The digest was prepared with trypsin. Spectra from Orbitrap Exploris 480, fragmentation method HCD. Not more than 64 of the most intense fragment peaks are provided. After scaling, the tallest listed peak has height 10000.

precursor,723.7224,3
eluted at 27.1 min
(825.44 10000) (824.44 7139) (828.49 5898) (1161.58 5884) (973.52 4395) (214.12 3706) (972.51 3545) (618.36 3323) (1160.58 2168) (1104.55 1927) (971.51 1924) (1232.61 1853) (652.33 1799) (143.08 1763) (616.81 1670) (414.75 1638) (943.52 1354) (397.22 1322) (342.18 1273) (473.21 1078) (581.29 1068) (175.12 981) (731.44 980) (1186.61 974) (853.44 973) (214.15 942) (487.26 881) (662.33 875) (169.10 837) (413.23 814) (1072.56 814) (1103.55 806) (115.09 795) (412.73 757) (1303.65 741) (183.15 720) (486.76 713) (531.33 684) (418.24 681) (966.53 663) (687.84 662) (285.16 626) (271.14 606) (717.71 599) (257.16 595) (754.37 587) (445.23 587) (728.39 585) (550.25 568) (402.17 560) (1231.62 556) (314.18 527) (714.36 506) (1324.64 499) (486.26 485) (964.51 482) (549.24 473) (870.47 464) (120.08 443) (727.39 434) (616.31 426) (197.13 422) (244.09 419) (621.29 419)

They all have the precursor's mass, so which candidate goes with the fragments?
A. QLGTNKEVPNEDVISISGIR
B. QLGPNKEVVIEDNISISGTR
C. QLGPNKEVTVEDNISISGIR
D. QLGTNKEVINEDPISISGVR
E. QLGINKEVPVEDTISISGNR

Choice D (QLGTNKEVINEDPISISGVR). Totals of matched b and y ions: 3 for A, 2 for B, 3 for C, 12 for D and 2 for E.

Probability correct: 99%
Ion assignments: {"y8": 828.49, "y6": 618.36, "y8^2+": 414.75, "y9": 943.52, "y1": 175.12, "y7": 731.44, "y11": 1186.61, "b8-NH3": 853.44, "a2": 214.15, "b12-H2O^2+": 662.33, "y10": 1072.56, "y5": 531.33, "y4": 418.24, "b9-NH3": 966.53, "p-H2O^3+": 717.71, "y2-NH3": 257.16, "b7-NH3": 754.37, "y3-NH3": 314.18, "b12-NH3": 1324.64, "y18^2+": 964.51, "b8": 870.47}
Likely also present: AAAAGMFPGGYFKR [z=2] - b2 143.08, b3 214.12, b4 285.16, b5 342.18, b6 473.21, y6 727.39, y7 824.44, y8 971.51